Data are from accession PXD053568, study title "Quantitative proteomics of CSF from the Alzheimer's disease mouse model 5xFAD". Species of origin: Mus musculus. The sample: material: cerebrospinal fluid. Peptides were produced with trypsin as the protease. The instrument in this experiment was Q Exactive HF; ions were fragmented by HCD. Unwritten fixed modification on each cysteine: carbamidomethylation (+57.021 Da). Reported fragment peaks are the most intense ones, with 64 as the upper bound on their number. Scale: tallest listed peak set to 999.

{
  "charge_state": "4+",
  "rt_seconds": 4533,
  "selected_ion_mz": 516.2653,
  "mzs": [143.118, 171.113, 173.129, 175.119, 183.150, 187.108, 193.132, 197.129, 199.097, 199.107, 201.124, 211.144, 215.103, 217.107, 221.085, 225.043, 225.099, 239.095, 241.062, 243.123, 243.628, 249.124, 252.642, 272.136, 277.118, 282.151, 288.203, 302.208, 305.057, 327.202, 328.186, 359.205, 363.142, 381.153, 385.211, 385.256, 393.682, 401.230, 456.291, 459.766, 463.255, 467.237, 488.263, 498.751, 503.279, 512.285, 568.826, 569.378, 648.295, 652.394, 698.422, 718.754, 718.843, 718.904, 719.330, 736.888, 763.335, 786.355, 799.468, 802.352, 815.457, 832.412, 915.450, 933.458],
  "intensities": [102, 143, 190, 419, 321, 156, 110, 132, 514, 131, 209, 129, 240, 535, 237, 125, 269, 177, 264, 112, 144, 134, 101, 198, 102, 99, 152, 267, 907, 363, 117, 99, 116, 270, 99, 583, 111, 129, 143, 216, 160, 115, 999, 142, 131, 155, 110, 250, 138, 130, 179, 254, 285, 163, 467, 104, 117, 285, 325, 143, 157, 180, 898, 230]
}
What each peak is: [(175.119, "y1"), (193.132, "y3++"), (288.203, "y2"), (363.142, "b3-H2O"), (381.153, "b3"), (385.256, "y3"), (456.291, "y4"), (459.766, "y8-H2O++"), (503.279, "y9-H2O++"), (512.285, "y9++"), (568.826, "y10++"), (569.378, "y5"), (698.422, "y6"), (763.335, "b7"), (799.468, "y7")]
Best match: DQHPIDGYLSHTELAPLR [0.99]
Theoretical neutral mass: 2061.0280 Da | Explained intensity: 22% | Bond coverage: 11 of 17 | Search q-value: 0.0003 | Taxon: Mus musculus | Termini: one end was not made by the enzyme | Stretches of unproven order: D1-H3, P4-G7, S10-H11